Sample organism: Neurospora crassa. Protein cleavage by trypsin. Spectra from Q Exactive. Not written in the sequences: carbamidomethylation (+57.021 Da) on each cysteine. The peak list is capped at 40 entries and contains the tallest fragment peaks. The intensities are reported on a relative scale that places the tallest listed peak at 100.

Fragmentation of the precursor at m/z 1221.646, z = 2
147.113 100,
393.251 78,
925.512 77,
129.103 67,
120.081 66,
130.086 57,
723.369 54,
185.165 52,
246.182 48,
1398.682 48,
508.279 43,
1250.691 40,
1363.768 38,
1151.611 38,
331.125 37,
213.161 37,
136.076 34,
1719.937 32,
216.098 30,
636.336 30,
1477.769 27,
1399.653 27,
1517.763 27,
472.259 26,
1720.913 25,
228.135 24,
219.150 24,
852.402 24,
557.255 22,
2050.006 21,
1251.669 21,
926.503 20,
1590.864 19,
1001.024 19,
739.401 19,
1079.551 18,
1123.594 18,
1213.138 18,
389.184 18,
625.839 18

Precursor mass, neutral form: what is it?
Multiplying (m/z − 1.00728) by 2 gives a neutral mass of 2441.277 Da.

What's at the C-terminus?
Lysine (K)

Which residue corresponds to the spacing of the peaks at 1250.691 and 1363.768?
The residue mass of leucine or isoleucine (L/I) is 113.084, which matches the gap of 113.077.

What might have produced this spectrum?
IVNDDVLRPEVLNLESGADFVK (prob. 99%)

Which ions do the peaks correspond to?
120.081	Imm-F
129.103	y1-H2O
130.086	y1-NH3
147.113	y1
185.165	a2
213.161	b2
216.098	internal-SGA
228.135	internal-LN
246.182	y2
331.125	internal-SGAD
393.251	y3
508.279	y4
557.255	b5
625.839	b11++
636.336	y6
723.369	y7
739.401	b13++
852.402	y8
925.512	b8
1001.024	y18++
1079.551	y10
1151.611	b10
1213.138	parent-NH3++
1250.691	b11
1363.768	b12
1517.763	y14
1590.864	b14
1719.937	b15
2050.006	b19

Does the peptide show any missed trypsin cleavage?
Zero missed sites.

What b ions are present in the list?
b2, b5, b8, b10, b11, b12, b13, b14, b15 and b19.

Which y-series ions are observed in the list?
y1, y2, y3, y4, y6, y7, y8, y10, y14 and y18.

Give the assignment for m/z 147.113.
Ion: y1. m/z: 147.113. Corresponds to the last residue (K), charge 1+.